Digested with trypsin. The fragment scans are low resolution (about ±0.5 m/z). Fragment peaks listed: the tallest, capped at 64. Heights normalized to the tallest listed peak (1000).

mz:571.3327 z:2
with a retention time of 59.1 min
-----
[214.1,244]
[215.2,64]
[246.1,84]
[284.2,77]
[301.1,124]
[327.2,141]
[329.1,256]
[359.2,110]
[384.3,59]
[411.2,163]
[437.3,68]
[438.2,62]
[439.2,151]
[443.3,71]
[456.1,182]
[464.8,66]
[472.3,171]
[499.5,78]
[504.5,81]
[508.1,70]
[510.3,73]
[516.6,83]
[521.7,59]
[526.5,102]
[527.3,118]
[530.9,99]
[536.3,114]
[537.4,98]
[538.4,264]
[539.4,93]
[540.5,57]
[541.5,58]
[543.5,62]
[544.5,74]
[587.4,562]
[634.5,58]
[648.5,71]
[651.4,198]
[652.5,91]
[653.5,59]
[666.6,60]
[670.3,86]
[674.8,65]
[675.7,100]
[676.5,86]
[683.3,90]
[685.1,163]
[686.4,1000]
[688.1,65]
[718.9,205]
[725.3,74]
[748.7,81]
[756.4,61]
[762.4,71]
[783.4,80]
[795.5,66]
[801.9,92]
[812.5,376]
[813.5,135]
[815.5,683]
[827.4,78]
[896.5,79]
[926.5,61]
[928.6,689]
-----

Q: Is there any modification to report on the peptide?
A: Negative.

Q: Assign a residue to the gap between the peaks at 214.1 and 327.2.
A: The gap equals 113.1 and corresponds to leucine or isoleucine (L/I), which has a residue mass of 113.1.

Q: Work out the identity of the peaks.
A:
b2 214.1
y2 246.1
b3 327.2
y3 359.2
b4-NH3 439.2
y8++ 464.8
y4 472.3
a5 527.3
b5-NH3 538.4
b5-NH3 13C 539.4
y5 587.4
b6 670.3
y6 686.4
b7 783.4
y7 815.5
b8 896.5
y8 928.6

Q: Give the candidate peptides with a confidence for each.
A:
* VNLEVDLLAR | 99%

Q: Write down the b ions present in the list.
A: b2, b3, b6, b7 and b8.